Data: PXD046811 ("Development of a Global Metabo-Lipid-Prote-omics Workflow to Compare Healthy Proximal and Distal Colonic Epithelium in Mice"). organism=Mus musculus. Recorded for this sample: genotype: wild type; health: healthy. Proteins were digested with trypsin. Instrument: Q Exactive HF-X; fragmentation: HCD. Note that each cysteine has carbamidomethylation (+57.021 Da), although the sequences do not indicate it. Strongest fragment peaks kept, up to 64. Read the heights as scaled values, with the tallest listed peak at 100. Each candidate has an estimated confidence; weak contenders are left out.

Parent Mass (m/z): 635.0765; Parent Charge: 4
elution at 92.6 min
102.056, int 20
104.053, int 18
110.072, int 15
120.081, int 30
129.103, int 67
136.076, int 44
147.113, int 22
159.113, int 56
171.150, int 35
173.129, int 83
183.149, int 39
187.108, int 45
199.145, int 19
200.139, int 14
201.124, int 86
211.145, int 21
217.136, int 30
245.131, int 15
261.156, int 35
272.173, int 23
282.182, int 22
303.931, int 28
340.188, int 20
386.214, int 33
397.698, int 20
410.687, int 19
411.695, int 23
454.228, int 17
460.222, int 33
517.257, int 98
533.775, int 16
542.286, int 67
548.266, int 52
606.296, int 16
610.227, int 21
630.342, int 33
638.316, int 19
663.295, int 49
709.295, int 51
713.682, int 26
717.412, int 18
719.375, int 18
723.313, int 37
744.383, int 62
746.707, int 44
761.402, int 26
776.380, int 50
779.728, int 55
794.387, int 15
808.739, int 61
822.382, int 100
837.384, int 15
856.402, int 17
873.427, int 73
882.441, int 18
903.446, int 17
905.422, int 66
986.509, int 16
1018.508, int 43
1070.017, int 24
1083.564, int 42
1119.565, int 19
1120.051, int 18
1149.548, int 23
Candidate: LSVVDQEKVDKFMIELDGTENK (confidence 0.99)
Mods: none | Monoisotopic mass: 2536.2731 Da | Mass error: +1.5 ppm | Backbone bonds with an ion: 12 of 21 | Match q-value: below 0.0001 | Measured neutral mass: 2536.277 Da | Residues whose order the peaks leave open: D5-F12, G18-E20
Matched peaks: 102.056 is immonium E, 104.053 is immonium M, 120.081 is immonium F, 129.103 is y1-18, 147.113 is y1, 173.129 is a2, 201.124 is b2, 261.156 is y2, 282.182 is b3-18, 548.266 is y5, 663.295 is y6, 713.682 is y18(3+), 746.707 is y19(3+), 776.380 is y7, 779.728 is y20(3+), 808.739 is y21(3+), 905.422 is y8, 986.509 is b17-18(2+), 1018.508 is y9, 1070.017 is y18(2+), 1149.548 is y10